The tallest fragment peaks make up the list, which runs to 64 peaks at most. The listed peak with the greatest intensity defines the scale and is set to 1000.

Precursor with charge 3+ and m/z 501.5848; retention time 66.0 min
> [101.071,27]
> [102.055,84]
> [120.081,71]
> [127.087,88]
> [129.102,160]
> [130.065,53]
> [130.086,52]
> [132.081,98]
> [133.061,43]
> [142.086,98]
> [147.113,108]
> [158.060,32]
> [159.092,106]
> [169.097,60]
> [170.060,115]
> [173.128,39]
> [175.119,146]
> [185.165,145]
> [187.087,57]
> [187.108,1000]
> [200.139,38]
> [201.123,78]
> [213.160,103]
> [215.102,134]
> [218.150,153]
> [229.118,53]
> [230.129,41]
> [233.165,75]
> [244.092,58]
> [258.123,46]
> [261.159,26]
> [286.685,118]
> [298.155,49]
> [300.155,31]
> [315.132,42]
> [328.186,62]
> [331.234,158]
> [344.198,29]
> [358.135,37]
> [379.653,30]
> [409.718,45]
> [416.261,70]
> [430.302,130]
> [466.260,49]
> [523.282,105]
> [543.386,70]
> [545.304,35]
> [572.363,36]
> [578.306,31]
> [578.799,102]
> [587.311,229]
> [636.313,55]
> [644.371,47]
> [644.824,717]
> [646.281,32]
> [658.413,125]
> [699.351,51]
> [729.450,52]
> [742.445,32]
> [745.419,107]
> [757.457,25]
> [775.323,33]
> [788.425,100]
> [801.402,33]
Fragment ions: 101.071 is immonium Q; 175.119 is y1; 187.108 is a2; 215.102 is b2; 244.092 is int. DQ; 286.685 is y4²⁺; 344.198 is y5²⁺; 358.135 is int. DQN; 409.718 is y6²⁺; 416.261 is y3; 466.260 is y7²⁺; 523.282 is y8²⁺; 572.363 is y4; 578.306 is y9-H2O²⁺; 578.799 is y9-NH3²⁺; 587.311 is y9²⁺; 636.313 is y10-NH3²⁺; 644.824 is y10²⁺; 801.402 is y6-NH3
Shortlist: {"DVDQNLMDRLQR": "99%"}
Modified residues: none
Calculated mass: 1501.7307 Da
Mass error: +1.2 ppm
From protein: Laminin subunit gamma-1 (LAMC1, P11047)
Observed mass: 1501.733 Da
Order not shown by the fragments: D1-V2, L10-Q11

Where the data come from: The sample analysed here came from Homo sapiens. Recorded for this sample: method: strong cation exchange fractionation; extract: strong cation exchange peptide fraction; fraction: SCX fraction 5. Protease: trypsin. Fragmentation was done with HCD.